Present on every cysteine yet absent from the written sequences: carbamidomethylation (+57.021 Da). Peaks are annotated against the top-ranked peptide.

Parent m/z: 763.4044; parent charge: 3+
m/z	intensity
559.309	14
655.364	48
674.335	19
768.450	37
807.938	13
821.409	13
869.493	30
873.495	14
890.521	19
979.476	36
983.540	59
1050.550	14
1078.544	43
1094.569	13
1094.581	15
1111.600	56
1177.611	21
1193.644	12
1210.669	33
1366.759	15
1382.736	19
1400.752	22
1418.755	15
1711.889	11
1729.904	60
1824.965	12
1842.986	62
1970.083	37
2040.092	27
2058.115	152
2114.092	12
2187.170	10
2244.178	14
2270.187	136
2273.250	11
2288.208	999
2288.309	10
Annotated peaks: 559.309 b5, 655.364 y5, 674.335 b6, 768.450 y6, 807.938 y14^2+, 821.409 b7, 869.493 y7, 979.476 b9, 983.540 y8, 1050.550 a10, 1078.544 b10, 1094.569 y9-NH3, 1111.600 y9, 1177.611 b11, 1193.644 y10-NH3, 1210.669 y10, 1366.759 y12, 1711.889 y15-H2O, 1729.904 y15, 1824.965 y16-H2O, 1842.986 y16, 2040.092 y18-H2O, 2058.115 y18, 2114.092 b19, 2187.170 y19, 2288.208 precursor
Possible identities:
* TESKLDFTGVVQNTITNHKR, probability 0.99
Theoretical neutral mass: 2287.1921 Da
Precursor error: -0.3 ppm
Bonds covered: 15 of 19
Protein match: RHS repeat-associated core domain-containing protein (D1632_15395, A0A3M7L9P9)
Protein positions: 456-475
Taxon: Chryseobacterium nematophagum
Precursor neutral mass: 2287.191 Da

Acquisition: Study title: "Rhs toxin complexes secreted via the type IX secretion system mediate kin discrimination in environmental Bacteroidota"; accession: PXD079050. Sampled organism(s): Chryseobacterium nematophagum. Recorded for this sample: material: culture supernatant (secreted proteins); genotype: wild type; time: overnight culture; extract: TCA precipitation. Digest: trypsin. For these measurements the instrument was timsTOF HT.